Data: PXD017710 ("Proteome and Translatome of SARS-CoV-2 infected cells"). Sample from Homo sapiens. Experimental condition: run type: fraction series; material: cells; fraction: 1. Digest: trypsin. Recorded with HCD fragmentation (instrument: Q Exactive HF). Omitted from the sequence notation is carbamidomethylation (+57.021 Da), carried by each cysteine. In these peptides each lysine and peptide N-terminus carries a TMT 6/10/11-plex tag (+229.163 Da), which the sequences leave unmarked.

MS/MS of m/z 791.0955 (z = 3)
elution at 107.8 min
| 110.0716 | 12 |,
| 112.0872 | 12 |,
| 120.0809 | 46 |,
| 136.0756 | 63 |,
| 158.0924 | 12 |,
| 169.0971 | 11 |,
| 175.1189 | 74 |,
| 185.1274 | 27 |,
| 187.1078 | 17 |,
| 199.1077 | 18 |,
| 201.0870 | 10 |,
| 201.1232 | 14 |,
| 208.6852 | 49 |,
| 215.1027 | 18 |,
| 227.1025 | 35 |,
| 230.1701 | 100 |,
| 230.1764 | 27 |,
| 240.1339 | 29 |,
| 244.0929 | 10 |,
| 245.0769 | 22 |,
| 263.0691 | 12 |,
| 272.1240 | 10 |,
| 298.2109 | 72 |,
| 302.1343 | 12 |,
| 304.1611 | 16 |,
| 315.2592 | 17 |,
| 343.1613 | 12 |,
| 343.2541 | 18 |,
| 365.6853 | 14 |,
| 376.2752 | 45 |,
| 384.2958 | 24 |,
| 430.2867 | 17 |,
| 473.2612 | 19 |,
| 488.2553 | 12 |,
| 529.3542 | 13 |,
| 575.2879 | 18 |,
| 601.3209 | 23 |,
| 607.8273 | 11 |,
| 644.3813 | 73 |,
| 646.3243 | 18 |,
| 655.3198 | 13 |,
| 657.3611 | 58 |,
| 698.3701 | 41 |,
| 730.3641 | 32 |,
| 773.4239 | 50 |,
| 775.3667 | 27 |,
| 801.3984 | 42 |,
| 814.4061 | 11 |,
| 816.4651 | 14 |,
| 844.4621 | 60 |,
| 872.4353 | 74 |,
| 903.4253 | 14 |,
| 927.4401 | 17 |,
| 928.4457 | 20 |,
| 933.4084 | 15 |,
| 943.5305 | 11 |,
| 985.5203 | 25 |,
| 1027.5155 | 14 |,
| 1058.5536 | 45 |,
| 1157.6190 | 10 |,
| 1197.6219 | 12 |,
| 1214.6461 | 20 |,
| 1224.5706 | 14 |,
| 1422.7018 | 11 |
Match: LSVDEAVDVGLVNEELRER - 0.99
Elemental formula: C98[13C]4H172N27[15N]O36; Theoretical neutral mass: 2370.2594 Da; Intensity explained: 42%; Protein match: Epiplakin (EPPK1, P58107); Taxon: Homo sapiens; Precursor neutral mass: 2370.265 Da; Residues whose order the peaks leave open: L11-R17
Ion assignments:
whole tag 230.1701
y1 175.1189
b4 644.3813
b6 844.4621
y11²⁺ 657.3611
b5 773.4239
b8 1058.5536
b10 1214.6461
y7-NH3 928.4457
b1 343.2541
a1 315.2592
b2 430.2867
y2 304.1611
y8-NH3 1027.5155
a6 816.4651
b3 529.3542
internal VNE 343.1613
y10-NH3 1197.6219
imm. R-NH3 112.0872
internal SVD 302.1343
y1-NH3 158.0924
y6-NH3 814.4061
y10²⁺ 607.8273
b7 943.5305
b9 1157.6190
internal DVG 272.1240